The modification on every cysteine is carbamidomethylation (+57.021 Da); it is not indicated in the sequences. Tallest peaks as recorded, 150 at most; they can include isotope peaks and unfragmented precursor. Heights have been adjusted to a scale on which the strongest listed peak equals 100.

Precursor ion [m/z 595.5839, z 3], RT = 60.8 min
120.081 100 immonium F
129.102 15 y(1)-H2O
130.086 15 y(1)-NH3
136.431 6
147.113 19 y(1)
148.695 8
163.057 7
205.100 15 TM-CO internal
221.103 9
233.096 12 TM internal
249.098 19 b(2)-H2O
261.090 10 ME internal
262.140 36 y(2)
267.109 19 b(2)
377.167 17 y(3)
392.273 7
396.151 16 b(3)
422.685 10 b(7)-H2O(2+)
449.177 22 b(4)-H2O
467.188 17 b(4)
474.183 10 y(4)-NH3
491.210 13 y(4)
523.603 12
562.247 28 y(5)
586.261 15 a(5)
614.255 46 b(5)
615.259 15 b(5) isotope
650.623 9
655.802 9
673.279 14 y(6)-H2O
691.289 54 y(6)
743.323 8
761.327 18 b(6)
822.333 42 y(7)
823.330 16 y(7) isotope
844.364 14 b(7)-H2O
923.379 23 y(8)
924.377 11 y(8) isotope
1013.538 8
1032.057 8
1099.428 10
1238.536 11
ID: EHEAFFTTMEANDDK
Probability correct: 99%
Close rivals: -
PTMs: none
Elemental formula: C76H109N19O29S
Calculated monoisotopic mass: 1783.7359 Da
Bonds covered: 13 of 14
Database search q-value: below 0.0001
Protein: Spectrin beta chain (LOC113495669, A0A7E5VQ84)
Protein positions: 1210-1224
Taxon: Trichoplusia ni

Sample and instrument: This one is from Trichoplusia ni. Experimental condition: strain: High Five cells; material: purified recombinant human UBR4/KCMF1/CALM1 complex with copurified insect proteins; extract: HisTrap affinity and size-exclusion purification. Protease used: trypsin. Note that the data were acquired on Orbitrap Exploris 480 with HCD fragmentation.